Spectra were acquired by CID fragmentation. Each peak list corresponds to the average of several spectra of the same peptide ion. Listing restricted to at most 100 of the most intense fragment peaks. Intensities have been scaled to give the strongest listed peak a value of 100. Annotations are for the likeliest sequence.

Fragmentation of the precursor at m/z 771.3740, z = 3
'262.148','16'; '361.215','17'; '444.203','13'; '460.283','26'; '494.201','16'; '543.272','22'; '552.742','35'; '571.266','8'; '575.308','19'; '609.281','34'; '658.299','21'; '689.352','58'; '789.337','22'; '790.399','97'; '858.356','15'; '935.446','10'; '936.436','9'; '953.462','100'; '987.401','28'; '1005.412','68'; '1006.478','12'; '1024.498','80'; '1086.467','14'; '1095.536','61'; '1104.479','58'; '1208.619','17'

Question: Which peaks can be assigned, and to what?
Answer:
y2	262.148
y3	361.215
y4	460.283
y5	575.308
y6	689.352
y7	790.399
y8	953.462
y9	1024.498
y10	1095.536
y11	1208.619
b5	444.203
b6	543.272
b7	658.299
b8	789.337
b10	1005.412
b11	1104.479
y8-18	935.446
y8-17	936.436
y9-18	1006.478
b9-18	858.356
b10-18	987.401
b11-18	1086.467
int(PSTAVD)	571.266

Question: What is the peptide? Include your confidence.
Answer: SPSTAVDMSEVLAAYTNDVVSR [99%]

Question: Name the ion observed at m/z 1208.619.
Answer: m/z 1208.619 is due to y11, that is, the last 11 residues (LAAYTNDVVSR), charge 1+.